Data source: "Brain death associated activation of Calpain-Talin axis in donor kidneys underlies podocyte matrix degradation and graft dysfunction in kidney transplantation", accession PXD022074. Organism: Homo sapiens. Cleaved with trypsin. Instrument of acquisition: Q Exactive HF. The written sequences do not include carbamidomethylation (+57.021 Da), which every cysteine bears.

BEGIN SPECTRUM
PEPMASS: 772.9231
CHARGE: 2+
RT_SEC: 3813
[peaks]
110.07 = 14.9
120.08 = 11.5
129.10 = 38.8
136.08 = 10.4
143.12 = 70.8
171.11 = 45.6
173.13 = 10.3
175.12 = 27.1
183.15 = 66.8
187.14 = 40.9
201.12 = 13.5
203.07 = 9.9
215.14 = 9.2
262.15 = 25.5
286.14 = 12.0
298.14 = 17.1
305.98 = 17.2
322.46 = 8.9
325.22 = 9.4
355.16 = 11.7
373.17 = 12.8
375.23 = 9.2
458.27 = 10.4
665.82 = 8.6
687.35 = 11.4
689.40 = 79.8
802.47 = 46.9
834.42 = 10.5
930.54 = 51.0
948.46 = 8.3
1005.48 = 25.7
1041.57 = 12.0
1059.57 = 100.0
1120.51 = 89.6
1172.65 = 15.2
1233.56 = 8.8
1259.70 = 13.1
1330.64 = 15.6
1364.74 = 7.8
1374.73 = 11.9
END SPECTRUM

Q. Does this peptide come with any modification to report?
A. No.

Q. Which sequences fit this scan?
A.
1) AVDSLEQISNLISR - strong, 90%

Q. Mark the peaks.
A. [(143.12, "a2"), (171.11, "b2"), (173.13, "int. SL-CO"), (175.12, "y1"), (201.12, "int. SL"), (203.07, "int. DS"), (262.15, "y2"), (286.14, "b3"), (355.16, "b4-H2O"), (373.17, "b4"), (375.23, "y3"), (689.40, "y6"), (802.47, "y7"), (930.54, "y8"), (1041.57, "y9-H2O"), (1059.57, "y9"), (1172.65, "y10"), (1259.70, "y11"), (1374.73, "y12")]

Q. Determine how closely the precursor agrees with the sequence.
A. The deviation from the calculated m/z of 772.9176 is +7.2 ppm.

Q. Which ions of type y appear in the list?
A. y1, y2, y3, y6, y7, y8, y9, y10, y11 and y12.

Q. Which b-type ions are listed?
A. b2, b3 and b4.